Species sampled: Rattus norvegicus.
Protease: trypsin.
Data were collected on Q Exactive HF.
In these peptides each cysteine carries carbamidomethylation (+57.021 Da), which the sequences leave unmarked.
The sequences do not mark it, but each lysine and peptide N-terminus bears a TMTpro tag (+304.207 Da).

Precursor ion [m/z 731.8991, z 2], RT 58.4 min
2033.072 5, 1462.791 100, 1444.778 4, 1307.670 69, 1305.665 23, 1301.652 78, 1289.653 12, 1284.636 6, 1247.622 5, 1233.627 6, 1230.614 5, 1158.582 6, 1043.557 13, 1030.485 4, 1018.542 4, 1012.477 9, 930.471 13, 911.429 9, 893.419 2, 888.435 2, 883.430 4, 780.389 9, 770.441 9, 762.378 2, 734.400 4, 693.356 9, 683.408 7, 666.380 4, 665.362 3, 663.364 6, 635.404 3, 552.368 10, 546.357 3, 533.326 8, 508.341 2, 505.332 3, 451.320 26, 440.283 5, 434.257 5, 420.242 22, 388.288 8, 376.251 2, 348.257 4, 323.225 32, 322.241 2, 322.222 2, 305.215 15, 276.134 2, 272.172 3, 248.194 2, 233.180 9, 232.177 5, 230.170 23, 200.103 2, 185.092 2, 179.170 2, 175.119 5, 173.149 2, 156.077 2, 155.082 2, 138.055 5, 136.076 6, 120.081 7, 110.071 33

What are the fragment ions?
| m/z | ion |
|---|---|
| 451.320 | y1 +K |
| 552.368 | y2 +T |
| 683.408 | y3 +M |
| 770.441 | y4 +S |
| 930.471 | y5 +C |
| 1043.557 | y6 +I |
| 420.242 | b1 +D |
| 533.326 | b2 +I |
| 693.356 | b3 +C |
| 780.389 | b4 +S |
| 911.429 | b5 +M |
| 1012.477 | b6 +T |
| 666.380 | y3-NH3 |
| 762.378 | b4-H2O |
| 893.419 | b5-H2O |
| 505.332 | a2 |
| 665.362 | a3 |
| 883.430 | a5 |
| 1462.791 | precursor |
| 305.215 | whole tag |

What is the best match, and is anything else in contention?
DICSMTK [99%]

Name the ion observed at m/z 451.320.
That peak, m/z 451.320, is y1: the last residue (K), charge 1+.

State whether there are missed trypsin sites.
None.

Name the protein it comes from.
GRAM domain containing 1B (Gramd1b, A0ABK0LIC7), residues 299 to 305.